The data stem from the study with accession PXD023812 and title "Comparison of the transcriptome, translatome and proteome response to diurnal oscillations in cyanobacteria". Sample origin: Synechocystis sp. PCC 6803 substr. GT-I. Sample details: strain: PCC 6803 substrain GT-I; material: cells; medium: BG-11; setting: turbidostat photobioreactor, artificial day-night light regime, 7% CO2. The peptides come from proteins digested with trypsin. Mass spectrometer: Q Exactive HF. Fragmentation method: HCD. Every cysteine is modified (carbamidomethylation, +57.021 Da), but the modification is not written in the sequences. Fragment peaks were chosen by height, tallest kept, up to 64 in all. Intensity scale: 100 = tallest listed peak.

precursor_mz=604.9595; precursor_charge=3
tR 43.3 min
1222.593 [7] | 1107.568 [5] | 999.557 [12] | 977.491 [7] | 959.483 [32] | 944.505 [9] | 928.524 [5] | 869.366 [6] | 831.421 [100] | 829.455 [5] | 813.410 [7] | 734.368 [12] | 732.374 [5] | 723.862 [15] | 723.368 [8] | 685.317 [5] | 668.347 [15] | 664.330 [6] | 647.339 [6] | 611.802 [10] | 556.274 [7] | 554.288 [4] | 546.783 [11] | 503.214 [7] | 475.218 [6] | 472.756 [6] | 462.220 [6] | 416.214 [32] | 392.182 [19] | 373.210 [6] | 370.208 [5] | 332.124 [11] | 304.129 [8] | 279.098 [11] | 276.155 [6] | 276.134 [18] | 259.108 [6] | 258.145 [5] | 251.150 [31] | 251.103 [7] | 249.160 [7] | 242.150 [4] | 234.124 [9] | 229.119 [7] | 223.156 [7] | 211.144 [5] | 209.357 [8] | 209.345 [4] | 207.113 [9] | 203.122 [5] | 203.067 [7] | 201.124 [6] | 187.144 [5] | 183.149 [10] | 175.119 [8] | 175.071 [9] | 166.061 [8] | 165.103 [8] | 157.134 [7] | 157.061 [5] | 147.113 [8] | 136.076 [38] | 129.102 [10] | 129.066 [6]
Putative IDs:
  N[Deamidated]SFQLDYLPSGKGEEK [high]
Calculated mass: 1811.8578 Da
Intensity explained: 65%
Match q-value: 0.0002
Fragment annotation:
147.113 → y1+
276.155 → y2+
462.220 → y4+
647.339 → y6+
734.368 → y7+
831.421 → y8+
416.214 → y8++
944.505 → y9+
472.756 → y9++
1107.568 → y10+
554.288 → y10++
1222.593 → y11+
611.802 → y11++
668.347 → y12++
732.374 → y13++
203.067 → b2+
869.366 → b7+
129.102 → y1-H2O+
258.145 → y2-H2O+
813.410 → y8-H2O+
723.368 → y13-H2O++
723.862 → y13-NH3++
332.124 → b3-H2O+
175.071 → a2+
183.149 → internal LP-CO
201.124 → internal LD-CO
211.144 → internal LP
229.119 → internal LD
242.150 → internal QL
251.103 → internal DY-CO
276.134 → internal FQ
279.098 → internal DY
370.208 → internal PSGK
392.182 → internal LDY
556.274 → internal PSGKGE
136.076 → Y immonium